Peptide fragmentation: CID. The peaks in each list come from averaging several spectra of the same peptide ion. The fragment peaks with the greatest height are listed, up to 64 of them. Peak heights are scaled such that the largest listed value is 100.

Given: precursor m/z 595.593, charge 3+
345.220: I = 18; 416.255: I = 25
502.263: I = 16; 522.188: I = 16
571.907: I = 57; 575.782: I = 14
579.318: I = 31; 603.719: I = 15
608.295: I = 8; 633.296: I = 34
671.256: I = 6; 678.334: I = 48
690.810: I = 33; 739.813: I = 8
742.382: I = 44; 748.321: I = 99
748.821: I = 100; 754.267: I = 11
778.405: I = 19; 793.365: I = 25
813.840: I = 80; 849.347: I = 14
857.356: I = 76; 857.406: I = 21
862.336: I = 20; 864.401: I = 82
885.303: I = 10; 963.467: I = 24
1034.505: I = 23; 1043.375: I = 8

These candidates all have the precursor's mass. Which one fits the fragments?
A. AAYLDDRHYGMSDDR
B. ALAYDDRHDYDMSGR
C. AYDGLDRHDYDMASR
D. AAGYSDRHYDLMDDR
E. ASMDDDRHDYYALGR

Option E: ASMDDDRHDYYALGR. Matched b and y ions by option: 3 for A, 1 for B, 1 for C, 4 for D and 14 for E.

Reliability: 99%
Assignments: 345.220 is y3, 416.255 is y4, 522.188 is b9++, 571.907 is y14+++, 575.782 is y9++, 579.318 is y5, 603.719 is b10++, 633.296 is y10++, 690.810 is y11++, 739.813 is y12-NH3++, 742.382 is y6, 748.321 is y12++, 748.821 is y12++ M+1, 813.840 is y13++, 857.356 is y14++, 857.406 is y7, 1043.375 is b9